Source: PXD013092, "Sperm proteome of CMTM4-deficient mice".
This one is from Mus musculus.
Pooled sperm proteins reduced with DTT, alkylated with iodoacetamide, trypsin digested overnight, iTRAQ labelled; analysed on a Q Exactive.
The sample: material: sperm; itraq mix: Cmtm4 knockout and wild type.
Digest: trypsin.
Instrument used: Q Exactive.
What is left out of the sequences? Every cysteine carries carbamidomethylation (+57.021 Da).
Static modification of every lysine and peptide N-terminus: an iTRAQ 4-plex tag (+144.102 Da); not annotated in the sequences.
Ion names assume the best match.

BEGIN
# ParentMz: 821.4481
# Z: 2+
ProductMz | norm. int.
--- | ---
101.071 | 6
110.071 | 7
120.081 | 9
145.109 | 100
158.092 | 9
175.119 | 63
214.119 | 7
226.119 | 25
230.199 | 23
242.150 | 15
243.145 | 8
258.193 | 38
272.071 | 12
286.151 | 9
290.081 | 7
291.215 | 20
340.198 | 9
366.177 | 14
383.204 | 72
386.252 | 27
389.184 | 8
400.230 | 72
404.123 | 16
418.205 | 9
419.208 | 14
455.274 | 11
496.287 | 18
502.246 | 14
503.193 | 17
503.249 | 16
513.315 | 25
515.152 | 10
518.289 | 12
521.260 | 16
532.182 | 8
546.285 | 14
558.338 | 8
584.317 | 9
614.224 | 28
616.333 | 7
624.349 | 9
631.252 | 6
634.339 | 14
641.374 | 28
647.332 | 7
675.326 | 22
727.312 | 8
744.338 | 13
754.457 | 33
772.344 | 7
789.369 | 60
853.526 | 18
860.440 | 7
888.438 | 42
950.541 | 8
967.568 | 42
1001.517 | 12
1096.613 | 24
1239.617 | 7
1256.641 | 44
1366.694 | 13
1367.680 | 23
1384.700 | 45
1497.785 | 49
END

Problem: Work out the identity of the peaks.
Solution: 101.07 -> imm Q; 145.11 -> whole tag; 158.09 -> y1-NH3; 175.12 -> y1; 214.12 -> internal NV; 226.12 -> internal PQ; 230.20 -> a1; 242.15 -> internal IQ; 258.19 -> b1; 272.07 -> internal CE-H2O; 286.15 -> y2-NH3; 290.08 -> internal CE; 383.20 -> y3-NH3; 386.25 -> b2; 400.23 -> y3; 404.12 -> internal CEN; 496.29 -> y4-NH3; 503.19 -> internal CENV; 513.32 -> y4; 518.29 -> a3; 532.18 -> internal QCEN; 546.29 -> b3; 624.35 -> y5-NH3; 641.37 -> y5; 647.33 -> a4; 675.33 -> b4; 754.46 -> y6; 772.34 -> b5-NH3; 789.37 -> b5; 853.53 -> y7; 860.44 -> a6; 888.44 -> b6; 950.54 -> y8-NH3; 967.57 -> y8; 1001.52 -> b7; 1096.61 -> y9; 1239.62 -> y10-NH3; 1256.64 -> y10; 1366.69 -> y11-H2O; 1367.68 -> y11-NH3; 1384.70 -> y11

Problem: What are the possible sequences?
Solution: IQCENVIQLPQR
Certainty: high, 99%
Next best: none